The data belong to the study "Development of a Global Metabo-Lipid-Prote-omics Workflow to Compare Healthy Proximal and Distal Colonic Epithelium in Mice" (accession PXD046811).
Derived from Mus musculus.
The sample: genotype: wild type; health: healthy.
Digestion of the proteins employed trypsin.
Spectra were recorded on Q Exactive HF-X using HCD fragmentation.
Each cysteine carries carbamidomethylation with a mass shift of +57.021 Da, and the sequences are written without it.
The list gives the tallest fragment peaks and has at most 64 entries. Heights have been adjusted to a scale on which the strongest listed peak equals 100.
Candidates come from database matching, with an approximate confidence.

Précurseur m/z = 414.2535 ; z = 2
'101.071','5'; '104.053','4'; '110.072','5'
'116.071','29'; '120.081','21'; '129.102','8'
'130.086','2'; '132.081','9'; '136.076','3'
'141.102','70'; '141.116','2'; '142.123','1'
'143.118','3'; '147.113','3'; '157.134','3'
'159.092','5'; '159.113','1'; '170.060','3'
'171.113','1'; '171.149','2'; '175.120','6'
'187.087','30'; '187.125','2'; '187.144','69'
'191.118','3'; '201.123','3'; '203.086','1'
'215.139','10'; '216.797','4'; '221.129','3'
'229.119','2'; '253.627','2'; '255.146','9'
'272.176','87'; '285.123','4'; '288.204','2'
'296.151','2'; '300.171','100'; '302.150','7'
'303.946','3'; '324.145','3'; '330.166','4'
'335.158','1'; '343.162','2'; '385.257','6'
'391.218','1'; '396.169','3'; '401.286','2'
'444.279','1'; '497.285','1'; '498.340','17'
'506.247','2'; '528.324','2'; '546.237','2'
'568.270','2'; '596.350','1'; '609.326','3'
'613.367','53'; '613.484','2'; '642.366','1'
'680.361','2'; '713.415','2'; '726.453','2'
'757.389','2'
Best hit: TLDIIPR
Certainty: near certain
Modifications: none; Elemental formula: C37H66N10O11; Monoisotopic mass: 826.4913 Da; Observed mass: 826.492 Da; Order taken from the database: none
Labelled peaks:
mz,ion
272.176,y2
187.144,a2
613.367,y5
498.340,y4
215.139,b2
255.146,y2-NH3
385.257,y3
175.120,y1
330.166,b3
201.123,int(LD-CO)
229.119,int(LD)
726.453,y6